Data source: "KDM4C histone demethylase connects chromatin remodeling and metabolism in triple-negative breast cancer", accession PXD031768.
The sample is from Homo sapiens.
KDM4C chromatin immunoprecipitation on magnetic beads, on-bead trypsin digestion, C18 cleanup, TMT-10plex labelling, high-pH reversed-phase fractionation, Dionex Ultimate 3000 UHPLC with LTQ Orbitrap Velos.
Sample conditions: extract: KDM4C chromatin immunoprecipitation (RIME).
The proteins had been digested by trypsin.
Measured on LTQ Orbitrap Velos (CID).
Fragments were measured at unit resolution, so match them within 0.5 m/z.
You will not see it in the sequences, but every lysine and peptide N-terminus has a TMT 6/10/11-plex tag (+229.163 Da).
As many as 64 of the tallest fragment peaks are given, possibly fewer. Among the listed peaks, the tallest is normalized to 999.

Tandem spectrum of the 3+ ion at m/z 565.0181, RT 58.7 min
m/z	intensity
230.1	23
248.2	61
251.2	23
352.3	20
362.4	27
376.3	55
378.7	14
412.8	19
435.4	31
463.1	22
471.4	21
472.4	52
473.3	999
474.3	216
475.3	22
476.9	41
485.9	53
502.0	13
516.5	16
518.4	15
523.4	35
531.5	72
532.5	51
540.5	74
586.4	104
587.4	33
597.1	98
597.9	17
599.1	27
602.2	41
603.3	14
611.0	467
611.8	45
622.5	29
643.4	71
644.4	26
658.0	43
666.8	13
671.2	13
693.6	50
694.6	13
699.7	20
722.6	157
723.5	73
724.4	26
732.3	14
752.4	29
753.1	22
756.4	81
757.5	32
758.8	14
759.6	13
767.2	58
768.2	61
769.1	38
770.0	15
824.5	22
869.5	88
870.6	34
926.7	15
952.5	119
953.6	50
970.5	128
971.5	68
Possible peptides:
1) EGINILTHLPK [confident]
Mods: only the fixed ones
Chemical formula: C72[13C]8H135N17[15N]2O20
Error: -0.9 ppm
Bond coverage: 7 of 10
Protein: Complement C5 (C5, P01031)
Location: 995-1005
Species: Homo sapiens
Order not shown by the fragments: E1-N4
Ion assignments: 376.3: y1; 435.4: b6 2+; 473.3: y2; 474.3: y2 iso1; 485.9: b7 2+; 586.4: y3; 587.4: y3 iso1; 611.0: b9 2+; 643.4: b4; 644.4: b4 iso1; 756.4: b5; 757.5: b5 iso1; 824.5: y5; 869.5: b6; 870.6: b6 iso1; 952.5: b7-H2O; 970.5: b7; 971.5: b7 iso1